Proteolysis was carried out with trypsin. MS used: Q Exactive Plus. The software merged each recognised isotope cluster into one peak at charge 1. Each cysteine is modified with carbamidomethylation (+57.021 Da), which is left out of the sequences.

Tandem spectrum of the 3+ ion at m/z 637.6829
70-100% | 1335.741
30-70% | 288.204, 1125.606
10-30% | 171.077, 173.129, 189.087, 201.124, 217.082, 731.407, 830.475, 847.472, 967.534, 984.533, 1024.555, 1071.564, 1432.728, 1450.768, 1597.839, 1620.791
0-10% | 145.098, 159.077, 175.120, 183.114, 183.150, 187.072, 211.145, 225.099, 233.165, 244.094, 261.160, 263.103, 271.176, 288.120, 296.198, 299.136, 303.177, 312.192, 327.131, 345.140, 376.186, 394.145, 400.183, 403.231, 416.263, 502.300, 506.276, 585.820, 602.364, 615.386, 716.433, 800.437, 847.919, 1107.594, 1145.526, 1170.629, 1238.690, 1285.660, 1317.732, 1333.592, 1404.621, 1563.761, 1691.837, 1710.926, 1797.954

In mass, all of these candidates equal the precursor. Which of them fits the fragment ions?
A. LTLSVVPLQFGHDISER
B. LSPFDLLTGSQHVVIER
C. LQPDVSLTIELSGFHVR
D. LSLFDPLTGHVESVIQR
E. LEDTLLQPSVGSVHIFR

The answer is D. Matching the b and y ions to the spectrum gives 2 for A, 9 for B, 3 for C, 16 for D and 2 for E.

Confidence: confident
Assigned peaks:
1335.74  y(12)
1125.61  y(10)
217.08  internal ES
1450.77  y(13)
1024.56  y(9)
1597.84  y(14)
967.53  y(8)
830.48  y(7)
731.41  y(6)
189.09  internal ES-CO
173.13  a(2)
201.12  b(2)
296.20  b(3)-H2O
1238.69  y(11)
1797.95  y(16)
1710.93  y(15)
175.12  y(1)
1317.73  y(12)-H2O
602.36  y(5)
233.17  internal LF-CO
263.10  internal FD
183.15  internal PL-CO
261.16  internal LF
211.15  internal PL
506.28  internal PLTGH
183.11  b(2)-H2O
376.19  internal LFD
416.26  y(3)
303.18  y(2)
312.19  internal PLT
1107.59  y(10)-H2O
159.08  internal TG